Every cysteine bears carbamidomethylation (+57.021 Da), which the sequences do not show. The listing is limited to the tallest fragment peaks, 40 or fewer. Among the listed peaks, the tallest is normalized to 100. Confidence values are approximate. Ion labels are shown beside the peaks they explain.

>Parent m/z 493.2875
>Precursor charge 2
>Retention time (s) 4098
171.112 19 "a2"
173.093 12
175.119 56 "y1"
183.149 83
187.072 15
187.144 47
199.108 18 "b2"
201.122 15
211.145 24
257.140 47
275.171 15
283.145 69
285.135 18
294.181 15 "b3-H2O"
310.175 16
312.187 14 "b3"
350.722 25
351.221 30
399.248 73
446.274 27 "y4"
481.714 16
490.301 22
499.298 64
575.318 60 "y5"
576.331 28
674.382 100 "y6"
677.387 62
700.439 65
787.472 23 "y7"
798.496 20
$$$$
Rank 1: TPIVEGTLR (prob. 99%)
Modifications: none; Chemical formula: C43H76N12O14; Monoisotopic mass: 984.5604 Da; Precursor mass error: +0.1 ppm; Share of listed intensity explained: 30%; Bond coverage: 5 of 8; From protein: DUF2797 domain-containing protein (PA3084, Q9HZC4); Organism: Pseudomonas aeruginosa; Neutral mass: 984.560 Da; Residues the ladder does not order: T1-P2, G6-L8

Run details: The sample was sourced from Pseudomonas aeruginosa PAO1. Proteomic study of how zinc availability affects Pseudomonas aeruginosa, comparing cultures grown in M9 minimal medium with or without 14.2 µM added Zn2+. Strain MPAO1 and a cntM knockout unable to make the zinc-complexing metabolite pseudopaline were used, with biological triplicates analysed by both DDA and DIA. The sample: material: cells; medium: M9 minimal medium; time: 16 h (mid-log phase). Proteolytic enzyme: trypsin. The instrument used was Q Exactive.